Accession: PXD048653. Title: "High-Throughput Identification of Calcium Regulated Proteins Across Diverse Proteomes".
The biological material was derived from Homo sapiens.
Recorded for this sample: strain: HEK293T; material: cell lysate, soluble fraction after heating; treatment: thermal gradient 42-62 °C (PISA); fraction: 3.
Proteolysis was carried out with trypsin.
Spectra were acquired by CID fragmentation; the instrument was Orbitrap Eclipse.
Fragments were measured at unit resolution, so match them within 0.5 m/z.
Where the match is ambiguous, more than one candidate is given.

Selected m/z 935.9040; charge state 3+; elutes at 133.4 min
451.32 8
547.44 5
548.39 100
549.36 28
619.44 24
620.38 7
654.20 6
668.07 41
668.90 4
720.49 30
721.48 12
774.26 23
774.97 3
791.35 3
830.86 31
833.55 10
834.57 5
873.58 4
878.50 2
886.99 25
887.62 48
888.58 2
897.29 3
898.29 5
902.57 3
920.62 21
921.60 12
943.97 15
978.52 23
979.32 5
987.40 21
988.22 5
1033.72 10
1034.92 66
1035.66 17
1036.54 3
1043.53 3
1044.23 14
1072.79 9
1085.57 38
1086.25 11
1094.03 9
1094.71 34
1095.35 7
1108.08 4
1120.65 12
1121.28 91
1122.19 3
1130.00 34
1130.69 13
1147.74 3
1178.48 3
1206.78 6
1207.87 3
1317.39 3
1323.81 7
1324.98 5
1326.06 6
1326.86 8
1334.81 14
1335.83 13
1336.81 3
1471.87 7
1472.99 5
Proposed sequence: (tmtpro)-K(tmtpro)GNAGGIQPDLLISLTAPK(tmtpro) (99%)
Modified residues: a TMTpro tag on the N-terminus, a TMTpro tag on K1 and a TMTpro tag on K19; Molecular formula: C108[13C]21H220N26[15N]6O35; Monoisotopic mass: 2804.6945 Da; Error: -1.6 ppm; Explained intensity: 62%; Backbone bonds with an ion: 12 of 18; Taxon: Homo sapiens; Neutral mass: 2804.690 Da; Termini: one end was not made by the enzyme; Order taken from the database: K1-G6, P9-D10
Assigned peaks: [(451.32, "y1"), (547.44, "b6^2"), (548.39, "y2"), (549.36, "y2 13C"), (619.44, "y3"), (620.38, "y3 13C"), (668.07, "b8^2"), (720.49, "y4"), (721.48, "y4 13C"), (774.26, "b10^2"), (830.86, "b11^2"), (833.55, "y5"), (834.57, "y5 13C"), (886.99, "b12^2"), (902.57, "y6-H2O"), (920.62, "y6"), (921.60, "y6 13C"), (943.97, "b13^2"), (978.52, "b14-H2O^2 or b14-NH3^2"), (987.40, "b14^2"), (1033.72, "y7"), (1034.92, "y18^2 or b15-H2O^2"), (1094.03, "b16^2"), (1120.65, "b17-H2O^2"), (1130.00, "b17^2"), (1206.78, "b7"), (1207.87, "b7 13C"), (1334.81, "b8"), (1335.83, "b8 13C"), (1471.87, "y11"), (1472.99, "y11 13C")]